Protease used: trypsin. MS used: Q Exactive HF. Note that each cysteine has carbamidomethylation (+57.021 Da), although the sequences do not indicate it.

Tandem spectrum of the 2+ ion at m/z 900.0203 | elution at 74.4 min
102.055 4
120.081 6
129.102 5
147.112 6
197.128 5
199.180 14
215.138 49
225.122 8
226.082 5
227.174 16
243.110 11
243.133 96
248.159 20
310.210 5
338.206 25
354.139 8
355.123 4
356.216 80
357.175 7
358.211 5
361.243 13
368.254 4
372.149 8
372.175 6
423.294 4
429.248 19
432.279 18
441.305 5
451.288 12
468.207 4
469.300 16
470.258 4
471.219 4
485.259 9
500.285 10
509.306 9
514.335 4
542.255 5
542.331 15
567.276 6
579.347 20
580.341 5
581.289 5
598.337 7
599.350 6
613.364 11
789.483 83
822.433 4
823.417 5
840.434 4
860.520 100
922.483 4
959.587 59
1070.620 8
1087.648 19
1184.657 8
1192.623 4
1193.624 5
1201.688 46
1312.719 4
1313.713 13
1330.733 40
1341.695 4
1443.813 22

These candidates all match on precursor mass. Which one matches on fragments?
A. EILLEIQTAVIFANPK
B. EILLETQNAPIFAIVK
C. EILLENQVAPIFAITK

Result: C, EILLENQVAPIFAITK. Tally of matched b and y ions: 10 for A, 8 for B and 17 for C.

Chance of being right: 0.99
Matched peaks: 102.055 = a1+; 120.081 = immonium F; 129.102 = y1-H2O+; 147.112 = y1+; 199.180 = internal IL-CO; 215.138 = a2+; 225.122 = b2-H2O+; 227.174 = internal IL; 243.133 = b2+; 248.159 = y2+; 338.206 = b3-H2O+; 354.139 = internal ENQ-H2O; 356.216 = b3+; 357.175 = internal LEN; 358.211 = internal PIF; 361.243 = y3+; 372.149 = internal ENQ; 429.248 = internal APIF; 432.279 = y4+; 441.305 = a4+; 451.288 = b4-H2O+; 469.300 = b4+; 470.258 = internal LLEN; 471.219 = internal ENQV; 542.331 = internal PIFAI; 579.347 = y5+; 598.337 = b5+; 789.483 = y7+; 822.433 = b7-H2O+; 823.417 = b7-NH3+; 840.434 = b7+; 860.520 = y8+; 922.483 = b8-NH3+; 959.587 = y9+; 1070.620 = y10-NH3+; 1087.648 = y10+; 1184.657 = y11-NH3+; 1201.688 = y11+; 1312.719 = y12-H2O+; 1313.713 = y12-NH3+; 1330.733 = y12+; 1443.813 = y13+